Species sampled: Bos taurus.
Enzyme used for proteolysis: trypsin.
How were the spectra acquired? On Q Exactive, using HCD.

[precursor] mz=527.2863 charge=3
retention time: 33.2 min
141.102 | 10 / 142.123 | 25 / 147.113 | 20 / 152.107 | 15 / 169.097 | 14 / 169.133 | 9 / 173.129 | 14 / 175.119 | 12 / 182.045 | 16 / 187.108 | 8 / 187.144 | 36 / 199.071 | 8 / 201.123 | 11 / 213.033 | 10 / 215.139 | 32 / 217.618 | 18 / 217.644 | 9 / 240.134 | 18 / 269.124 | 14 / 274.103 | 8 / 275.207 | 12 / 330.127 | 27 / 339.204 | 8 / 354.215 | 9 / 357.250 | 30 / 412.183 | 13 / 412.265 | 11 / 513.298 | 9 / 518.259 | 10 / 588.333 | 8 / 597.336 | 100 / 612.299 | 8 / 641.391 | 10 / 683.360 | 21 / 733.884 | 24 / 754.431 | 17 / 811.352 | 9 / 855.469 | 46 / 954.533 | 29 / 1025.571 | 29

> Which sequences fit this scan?
#1 LTGDPAAVTNDIHKK	0.99

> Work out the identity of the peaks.
141.102 int. PA-CO
147.113 y1
169.097 int. PA
173.129 int. VT-CO
187.144 a2
201.123 int. VT
215.139 b2
240.134 int. PAA
274.103 int. TGD
275.207 y2
339.204 int. PAAV
412.265 y3
513.298 y9²⁺
588.333 y11-H2O²⁺
597.336 y11²⁺
683.360 y13²⁺
733.884 y14²⁺
855.469 y7
954.533 y8
1025.571 y9

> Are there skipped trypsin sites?
The peptide has 1, after K14.

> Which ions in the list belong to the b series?
b2.